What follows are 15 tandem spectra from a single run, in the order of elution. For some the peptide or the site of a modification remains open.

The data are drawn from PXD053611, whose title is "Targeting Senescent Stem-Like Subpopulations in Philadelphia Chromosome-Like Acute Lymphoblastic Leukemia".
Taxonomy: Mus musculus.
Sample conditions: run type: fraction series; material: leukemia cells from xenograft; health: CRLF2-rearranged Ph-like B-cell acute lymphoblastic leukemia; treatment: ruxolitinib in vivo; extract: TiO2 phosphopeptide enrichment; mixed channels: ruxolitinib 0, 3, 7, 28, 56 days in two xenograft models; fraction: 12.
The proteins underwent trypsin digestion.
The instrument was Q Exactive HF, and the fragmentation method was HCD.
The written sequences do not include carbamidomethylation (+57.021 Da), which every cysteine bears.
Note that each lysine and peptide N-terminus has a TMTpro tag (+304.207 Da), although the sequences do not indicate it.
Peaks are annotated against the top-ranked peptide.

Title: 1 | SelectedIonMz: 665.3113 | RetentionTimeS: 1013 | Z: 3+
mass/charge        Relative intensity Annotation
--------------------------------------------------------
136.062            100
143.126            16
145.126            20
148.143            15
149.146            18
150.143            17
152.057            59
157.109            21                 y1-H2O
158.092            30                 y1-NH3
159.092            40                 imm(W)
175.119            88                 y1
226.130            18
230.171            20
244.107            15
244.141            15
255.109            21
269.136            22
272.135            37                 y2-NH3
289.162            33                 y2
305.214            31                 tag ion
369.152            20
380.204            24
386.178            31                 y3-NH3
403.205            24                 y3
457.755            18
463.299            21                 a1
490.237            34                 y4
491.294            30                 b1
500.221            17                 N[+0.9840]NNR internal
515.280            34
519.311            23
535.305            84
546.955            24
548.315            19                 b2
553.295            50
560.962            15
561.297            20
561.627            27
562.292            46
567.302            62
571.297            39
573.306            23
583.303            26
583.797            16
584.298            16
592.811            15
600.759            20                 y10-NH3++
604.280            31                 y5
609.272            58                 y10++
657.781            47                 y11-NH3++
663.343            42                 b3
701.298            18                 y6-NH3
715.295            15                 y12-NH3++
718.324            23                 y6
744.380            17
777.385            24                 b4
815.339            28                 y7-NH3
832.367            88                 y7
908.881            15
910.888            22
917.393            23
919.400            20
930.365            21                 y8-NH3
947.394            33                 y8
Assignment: WGN[+0.9840]NNRDNNNSNNR - 0.75 or WGNN[+0.9840]NRDNNNSNNR - 0.25
The fragments leave the site open.

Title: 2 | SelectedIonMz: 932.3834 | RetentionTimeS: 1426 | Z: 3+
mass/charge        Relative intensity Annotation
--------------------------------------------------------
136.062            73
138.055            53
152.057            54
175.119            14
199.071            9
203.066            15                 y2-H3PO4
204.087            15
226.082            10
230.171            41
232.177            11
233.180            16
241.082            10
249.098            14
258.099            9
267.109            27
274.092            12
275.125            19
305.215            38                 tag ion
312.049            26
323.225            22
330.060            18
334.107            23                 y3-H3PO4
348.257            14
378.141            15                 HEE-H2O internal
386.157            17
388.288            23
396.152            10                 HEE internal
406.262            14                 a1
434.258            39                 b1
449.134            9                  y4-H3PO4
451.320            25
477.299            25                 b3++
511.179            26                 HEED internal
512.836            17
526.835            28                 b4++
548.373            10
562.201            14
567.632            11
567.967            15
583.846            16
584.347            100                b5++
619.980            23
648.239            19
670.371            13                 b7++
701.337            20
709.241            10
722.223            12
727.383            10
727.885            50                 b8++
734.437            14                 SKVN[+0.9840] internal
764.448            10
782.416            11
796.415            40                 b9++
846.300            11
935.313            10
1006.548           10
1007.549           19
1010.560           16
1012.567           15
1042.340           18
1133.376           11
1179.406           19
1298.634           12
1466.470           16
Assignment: ESKVN[+0.9840]GDDHHEEDM[+15.9949]DMS[+79.9663]D - 0.75 or anything else - 0.25

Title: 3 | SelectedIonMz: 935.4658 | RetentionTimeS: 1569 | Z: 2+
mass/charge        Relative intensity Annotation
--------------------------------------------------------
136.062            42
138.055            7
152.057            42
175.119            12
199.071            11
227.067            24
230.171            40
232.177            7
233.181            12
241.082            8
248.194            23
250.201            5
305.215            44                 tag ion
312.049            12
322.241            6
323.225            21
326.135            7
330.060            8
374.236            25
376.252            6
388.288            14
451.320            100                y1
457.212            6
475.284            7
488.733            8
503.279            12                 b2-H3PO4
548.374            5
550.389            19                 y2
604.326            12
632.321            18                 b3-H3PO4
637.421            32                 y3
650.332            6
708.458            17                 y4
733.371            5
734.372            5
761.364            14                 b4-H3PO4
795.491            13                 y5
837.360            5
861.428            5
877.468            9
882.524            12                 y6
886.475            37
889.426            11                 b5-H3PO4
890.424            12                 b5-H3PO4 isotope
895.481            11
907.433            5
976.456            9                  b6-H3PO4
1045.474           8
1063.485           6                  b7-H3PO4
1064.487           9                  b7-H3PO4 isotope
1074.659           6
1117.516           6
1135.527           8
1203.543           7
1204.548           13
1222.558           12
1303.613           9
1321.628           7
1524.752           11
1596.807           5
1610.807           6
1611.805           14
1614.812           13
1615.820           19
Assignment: S[+79.9663]EEEQSSASVK isolated at M+1 - 0.95
Calculated mass: 1867.9061 Da
Intensity explained: 35%

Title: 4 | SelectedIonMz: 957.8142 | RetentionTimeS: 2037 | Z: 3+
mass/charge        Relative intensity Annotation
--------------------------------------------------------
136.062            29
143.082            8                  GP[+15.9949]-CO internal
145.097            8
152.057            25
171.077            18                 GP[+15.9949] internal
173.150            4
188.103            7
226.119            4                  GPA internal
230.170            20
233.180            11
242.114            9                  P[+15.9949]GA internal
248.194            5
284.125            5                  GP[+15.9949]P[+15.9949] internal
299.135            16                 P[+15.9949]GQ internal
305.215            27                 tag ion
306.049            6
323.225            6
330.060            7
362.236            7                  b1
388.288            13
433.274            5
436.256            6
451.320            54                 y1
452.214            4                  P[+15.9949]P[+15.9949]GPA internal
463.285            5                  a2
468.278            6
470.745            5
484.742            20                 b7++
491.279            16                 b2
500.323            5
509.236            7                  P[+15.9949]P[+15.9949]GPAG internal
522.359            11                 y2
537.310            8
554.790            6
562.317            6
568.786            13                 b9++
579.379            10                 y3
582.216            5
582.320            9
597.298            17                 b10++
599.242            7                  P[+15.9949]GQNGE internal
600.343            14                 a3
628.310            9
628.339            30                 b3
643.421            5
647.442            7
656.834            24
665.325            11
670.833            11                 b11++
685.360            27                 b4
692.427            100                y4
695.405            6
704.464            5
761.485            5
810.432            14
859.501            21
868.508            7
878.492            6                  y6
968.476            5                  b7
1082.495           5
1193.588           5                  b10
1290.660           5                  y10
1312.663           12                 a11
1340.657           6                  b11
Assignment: GEHGP[+15.9949]P[+15.9949]GPAGFP[+15.9949]GAP[+15.9949]GQNGEP[+15.9949]GAK - 0.75 or anything else - 0.25

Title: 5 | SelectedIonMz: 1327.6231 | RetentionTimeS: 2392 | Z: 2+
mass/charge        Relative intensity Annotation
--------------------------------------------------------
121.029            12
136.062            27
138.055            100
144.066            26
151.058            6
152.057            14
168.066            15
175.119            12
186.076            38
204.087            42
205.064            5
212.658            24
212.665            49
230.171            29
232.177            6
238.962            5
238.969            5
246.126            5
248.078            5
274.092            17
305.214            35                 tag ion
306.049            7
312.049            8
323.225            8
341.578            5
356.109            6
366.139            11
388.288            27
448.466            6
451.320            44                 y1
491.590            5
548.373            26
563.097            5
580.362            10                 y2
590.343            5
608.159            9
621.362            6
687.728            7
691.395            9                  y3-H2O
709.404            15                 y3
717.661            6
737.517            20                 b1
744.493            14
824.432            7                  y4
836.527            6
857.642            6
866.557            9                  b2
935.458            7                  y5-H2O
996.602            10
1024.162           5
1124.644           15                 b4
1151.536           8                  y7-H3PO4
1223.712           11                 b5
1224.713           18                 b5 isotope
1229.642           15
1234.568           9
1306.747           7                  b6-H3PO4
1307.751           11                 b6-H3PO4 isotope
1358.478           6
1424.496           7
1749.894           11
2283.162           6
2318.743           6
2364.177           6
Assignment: KEEEVT[+79.9663]S[+79.9663]EEDEEK isolated at M+1 - 0.99
Calculated mass: 2652.2278 Da
Intensity explained: 24%
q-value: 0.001

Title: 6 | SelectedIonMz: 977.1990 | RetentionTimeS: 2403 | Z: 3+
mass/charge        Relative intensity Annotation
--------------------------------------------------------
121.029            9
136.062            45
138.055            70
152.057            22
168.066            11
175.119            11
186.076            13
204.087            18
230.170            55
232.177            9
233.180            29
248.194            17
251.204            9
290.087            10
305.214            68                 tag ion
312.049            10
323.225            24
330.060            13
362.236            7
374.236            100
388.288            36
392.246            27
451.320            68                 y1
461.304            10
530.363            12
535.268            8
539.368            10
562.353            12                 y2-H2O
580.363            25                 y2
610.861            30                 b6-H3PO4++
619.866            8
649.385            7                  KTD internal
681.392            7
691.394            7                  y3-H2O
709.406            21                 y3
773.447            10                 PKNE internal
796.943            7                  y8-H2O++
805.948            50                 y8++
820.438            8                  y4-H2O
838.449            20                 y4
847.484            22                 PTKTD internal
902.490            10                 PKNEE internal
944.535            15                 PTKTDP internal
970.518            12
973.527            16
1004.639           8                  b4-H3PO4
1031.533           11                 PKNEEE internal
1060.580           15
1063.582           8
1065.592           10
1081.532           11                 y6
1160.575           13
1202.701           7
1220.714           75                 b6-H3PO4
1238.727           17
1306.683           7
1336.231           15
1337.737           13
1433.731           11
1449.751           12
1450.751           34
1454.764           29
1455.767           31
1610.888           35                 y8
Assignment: S[+79.9663]PTKTDPKNEEEEK isolated at M+1 - 0.65 or SPT[+79.9663]KTDPKNEEEEK isolated at M+1 - 0.25 or SPTKT[+79.9663]DPKNEEEEK isolated at M+1 - 0.10
The fragments leave the site open.

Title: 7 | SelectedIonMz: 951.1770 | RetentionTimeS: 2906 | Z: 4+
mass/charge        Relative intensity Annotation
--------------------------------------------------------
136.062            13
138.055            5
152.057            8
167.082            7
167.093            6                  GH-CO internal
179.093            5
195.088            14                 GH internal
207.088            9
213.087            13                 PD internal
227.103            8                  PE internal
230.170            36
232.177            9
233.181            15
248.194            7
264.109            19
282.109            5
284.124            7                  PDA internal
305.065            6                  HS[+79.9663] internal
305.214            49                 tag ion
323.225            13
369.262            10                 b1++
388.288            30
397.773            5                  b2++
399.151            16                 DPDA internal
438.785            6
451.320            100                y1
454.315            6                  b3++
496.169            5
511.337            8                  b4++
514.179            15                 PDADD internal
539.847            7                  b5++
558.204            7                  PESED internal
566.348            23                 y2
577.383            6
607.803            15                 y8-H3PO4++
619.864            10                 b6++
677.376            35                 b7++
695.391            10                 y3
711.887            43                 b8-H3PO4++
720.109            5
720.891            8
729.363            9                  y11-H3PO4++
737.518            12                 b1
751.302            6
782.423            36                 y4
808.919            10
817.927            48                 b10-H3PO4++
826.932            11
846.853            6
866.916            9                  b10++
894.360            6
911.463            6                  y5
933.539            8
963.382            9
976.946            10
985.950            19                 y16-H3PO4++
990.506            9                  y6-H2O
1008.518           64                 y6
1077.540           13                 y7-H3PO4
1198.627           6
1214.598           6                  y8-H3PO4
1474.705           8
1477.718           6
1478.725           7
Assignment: KGLNGCDS[+79.9663]PDPDADDSVGHS[+79.9663]PESEDK isolated at M+1 - 0.99
Calculated mass: 3799.6743 Da
Intensity explained: 68%

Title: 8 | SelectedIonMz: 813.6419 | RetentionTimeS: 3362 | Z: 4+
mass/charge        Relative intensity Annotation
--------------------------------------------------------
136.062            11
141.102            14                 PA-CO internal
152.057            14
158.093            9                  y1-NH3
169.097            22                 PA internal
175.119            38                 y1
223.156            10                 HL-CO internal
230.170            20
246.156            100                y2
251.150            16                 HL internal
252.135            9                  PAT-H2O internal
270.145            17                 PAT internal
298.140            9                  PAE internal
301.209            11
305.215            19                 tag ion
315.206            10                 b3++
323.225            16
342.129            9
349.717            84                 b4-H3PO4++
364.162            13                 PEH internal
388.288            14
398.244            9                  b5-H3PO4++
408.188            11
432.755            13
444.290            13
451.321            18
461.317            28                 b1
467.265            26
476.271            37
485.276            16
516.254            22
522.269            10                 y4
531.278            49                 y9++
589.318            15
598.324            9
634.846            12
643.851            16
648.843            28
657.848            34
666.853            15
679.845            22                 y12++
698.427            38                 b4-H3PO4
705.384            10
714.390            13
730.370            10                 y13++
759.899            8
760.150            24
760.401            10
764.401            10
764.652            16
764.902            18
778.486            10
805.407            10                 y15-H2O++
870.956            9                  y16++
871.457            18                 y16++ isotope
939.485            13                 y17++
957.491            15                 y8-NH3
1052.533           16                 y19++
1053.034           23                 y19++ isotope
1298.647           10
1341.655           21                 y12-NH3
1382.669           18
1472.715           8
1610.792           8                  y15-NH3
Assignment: RPAS[+79.9663]PSS[+79.9663]PEHLPATPAESPAQRFEAR isolated at M+1 - 0.80 or RPAS[+79.9663]PS[+79.9663]SPEHLPATPAESPAQRFEAR isolated at M+1 - 0.10 or RPAS[+79.9663]PSSPEHLPAT[+79.9663]PAESPAQRFEAR isolated at M+1 - 0.05
The fragments leave the site open.

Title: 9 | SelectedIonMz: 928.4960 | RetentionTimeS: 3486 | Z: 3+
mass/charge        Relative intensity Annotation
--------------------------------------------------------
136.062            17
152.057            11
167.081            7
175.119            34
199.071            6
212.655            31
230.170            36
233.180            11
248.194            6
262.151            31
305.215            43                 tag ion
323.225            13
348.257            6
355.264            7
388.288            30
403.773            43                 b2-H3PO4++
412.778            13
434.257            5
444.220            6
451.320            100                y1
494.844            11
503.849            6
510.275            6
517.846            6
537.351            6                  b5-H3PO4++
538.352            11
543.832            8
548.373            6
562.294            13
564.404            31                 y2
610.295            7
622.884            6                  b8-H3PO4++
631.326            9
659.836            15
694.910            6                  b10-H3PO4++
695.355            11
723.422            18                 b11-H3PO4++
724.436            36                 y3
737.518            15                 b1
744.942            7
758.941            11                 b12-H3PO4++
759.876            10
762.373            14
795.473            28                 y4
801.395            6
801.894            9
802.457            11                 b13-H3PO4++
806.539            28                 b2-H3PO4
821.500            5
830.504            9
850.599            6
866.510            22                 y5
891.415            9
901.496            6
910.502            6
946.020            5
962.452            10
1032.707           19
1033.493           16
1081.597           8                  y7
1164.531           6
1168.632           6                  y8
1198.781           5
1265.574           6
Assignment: KS[+79.9663]PLGGGGGSGASSQAACLK isolated at M+1 - 0.98
Calculated mass: 2781.4666 Da
Intensity explained: 44%

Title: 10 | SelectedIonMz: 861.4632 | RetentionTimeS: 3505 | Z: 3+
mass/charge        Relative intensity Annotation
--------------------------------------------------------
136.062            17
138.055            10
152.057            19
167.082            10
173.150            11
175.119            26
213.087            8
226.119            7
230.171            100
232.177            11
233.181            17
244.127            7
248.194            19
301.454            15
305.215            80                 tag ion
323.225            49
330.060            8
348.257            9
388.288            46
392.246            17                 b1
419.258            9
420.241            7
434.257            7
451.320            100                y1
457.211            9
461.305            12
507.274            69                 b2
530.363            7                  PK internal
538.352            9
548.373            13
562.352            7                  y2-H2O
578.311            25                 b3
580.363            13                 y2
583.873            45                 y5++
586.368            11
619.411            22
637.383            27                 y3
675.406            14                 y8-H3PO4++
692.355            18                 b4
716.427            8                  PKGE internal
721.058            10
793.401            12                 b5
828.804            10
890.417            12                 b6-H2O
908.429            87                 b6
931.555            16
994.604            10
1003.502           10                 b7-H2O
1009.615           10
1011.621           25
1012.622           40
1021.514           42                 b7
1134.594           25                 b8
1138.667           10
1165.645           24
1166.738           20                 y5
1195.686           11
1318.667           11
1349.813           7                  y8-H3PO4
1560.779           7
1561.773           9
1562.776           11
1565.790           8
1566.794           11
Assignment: SDANTDLIGGS[+79.9663]PKGEK isolated at M+1 - 0.99
Calculated mass: 2580.3618 Da
Intensity explained: 48%
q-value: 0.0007

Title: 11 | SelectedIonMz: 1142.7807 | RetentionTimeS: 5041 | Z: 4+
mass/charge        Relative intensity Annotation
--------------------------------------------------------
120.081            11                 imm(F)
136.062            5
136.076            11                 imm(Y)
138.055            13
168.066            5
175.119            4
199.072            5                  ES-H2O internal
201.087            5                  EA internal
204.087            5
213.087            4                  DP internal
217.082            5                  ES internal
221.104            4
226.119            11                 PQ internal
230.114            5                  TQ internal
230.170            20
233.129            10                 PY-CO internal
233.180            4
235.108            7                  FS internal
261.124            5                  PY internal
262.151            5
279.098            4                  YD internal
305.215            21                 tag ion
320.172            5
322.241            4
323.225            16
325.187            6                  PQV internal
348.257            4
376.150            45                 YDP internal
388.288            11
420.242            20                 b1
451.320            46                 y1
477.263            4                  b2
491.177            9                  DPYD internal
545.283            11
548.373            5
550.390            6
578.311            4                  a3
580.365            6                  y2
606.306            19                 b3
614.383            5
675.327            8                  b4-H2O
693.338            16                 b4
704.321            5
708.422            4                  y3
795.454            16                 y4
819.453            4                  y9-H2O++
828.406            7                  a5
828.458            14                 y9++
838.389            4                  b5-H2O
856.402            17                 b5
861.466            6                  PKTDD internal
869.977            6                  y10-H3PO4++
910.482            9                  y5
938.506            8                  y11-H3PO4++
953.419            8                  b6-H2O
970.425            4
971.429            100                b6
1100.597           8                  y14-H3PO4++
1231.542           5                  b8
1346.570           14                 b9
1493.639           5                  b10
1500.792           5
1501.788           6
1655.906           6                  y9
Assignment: DGESYDPYDFSEAETQMPQVHT[+79.9663]PKTDDSQEK isolated at M+1 - 0.95
Calculated mass: 4566.0880 Da
Intensity explained: 78%
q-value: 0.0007

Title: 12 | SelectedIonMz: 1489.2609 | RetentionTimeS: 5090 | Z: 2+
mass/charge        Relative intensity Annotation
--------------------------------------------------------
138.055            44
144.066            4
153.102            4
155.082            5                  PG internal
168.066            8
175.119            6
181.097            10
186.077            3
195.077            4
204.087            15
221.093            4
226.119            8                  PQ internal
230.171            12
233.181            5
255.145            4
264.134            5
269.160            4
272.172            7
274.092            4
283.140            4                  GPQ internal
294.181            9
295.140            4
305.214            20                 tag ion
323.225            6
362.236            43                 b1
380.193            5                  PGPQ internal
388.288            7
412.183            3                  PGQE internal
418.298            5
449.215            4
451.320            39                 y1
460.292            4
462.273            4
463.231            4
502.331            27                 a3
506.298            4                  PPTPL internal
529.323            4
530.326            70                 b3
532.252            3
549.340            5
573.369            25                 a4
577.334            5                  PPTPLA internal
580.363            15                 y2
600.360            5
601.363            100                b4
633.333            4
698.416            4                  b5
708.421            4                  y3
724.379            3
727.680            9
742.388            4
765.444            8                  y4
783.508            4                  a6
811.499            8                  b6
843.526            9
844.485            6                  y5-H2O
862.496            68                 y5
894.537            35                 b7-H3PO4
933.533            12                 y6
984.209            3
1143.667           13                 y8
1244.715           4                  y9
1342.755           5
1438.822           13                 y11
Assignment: GPAAPLT[+79.9663]PGPQS[+79.9663]PPTPLAPGQEK isolated at M+1 - 0.98
Calculated mass: 2975.5056 Da
Intensity explained: 69%
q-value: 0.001

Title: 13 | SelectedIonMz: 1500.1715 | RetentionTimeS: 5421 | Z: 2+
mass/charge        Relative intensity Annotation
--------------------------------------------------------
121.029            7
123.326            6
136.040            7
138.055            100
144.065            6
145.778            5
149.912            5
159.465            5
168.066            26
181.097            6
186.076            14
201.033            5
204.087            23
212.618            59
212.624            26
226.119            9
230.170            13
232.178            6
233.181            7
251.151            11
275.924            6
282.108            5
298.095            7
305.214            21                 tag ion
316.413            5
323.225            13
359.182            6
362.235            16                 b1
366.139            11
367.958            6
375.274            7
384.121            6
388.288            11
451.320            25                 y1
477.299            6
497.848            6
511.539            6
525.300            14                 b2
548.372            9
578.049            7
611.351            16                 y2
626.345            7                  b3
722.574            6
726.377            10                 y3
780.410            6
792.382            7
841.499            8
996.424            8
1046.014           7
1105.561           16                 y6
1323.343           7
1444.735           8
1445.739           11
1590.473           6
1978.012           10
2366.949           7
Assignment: GYTS[+79.9663]EDDTWEPEVHLEDCK isolated at M+1 - 0.75 or GYTSEDDT[+79.9663]WEPEVHLEDCK isolated at M+1 - 0.15
The fragments leave the site open.

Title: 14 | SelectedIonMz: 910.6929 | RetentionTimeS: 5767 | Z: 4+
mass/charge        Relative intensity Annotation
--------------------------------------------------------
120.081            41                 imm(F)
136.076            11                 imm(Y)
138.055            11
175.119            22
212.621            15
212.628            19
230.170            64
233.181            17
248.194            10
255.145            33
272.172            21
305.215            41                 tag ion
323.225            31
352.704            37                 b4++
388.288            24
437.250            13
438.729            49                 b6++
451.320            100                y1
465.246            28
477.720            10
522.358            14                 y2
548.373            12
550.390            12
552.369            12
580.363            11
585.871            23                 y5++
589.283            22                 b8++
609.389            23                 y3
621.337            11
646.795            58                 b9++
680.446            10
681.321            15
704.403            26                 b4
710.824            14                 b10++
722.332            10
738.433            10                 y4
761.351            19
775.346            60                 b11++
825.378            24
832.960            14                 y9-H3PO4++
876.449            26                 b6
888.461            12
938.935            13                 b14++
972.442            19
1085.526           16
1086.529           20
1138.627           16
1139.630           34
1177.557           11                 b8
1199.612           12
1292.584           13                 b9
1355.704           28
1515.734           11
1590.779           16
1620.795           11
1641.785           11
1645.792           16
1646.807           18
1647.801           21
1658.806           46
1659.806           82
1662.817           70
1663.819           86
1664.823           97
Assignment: GRADGDWDDQEVLDYFS[+79.9663]DKESAK isolated at M+1 - 0.80 or GRADGDWDDQEVLDY[+79.9663]FSDKESAK isolated at M+1 - 0.15
The fragments leave the site open.

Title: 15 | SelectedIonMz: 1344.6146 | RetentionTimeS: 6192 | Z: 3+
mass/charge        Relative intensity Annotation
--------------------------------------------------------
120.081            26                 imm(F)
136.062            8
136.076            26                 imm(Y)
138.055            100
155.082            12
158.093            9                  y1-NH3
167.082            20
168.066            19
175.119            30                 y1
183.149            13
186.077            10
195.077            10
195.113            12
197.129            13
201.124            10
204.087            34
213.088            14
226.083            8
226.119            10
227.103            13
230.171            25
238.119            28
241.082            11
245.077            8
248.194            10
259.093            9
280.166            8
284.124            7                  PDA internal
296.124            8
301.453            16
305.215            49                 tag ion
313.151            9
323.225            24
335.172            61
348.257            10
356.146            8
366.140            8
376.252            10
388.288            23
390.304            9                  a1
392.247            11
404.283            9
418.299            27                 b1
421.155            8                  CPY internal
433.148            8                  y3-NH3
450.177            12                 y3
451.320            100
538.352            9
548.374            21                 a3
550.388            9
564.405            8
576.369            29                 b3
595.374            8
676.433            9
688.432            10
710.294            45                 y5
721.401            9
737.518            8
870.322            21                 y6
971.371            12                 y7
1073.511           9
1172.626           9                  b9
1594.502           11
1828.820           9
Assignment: LGTPEANGQEENDLPPGT[+79.9663]PDAFAQLLTCPYCDR isolated at M+1 - 0.85 or anything else - 0.15
Calculated mass: 4029.8087 Da
Intensity explained: 30%
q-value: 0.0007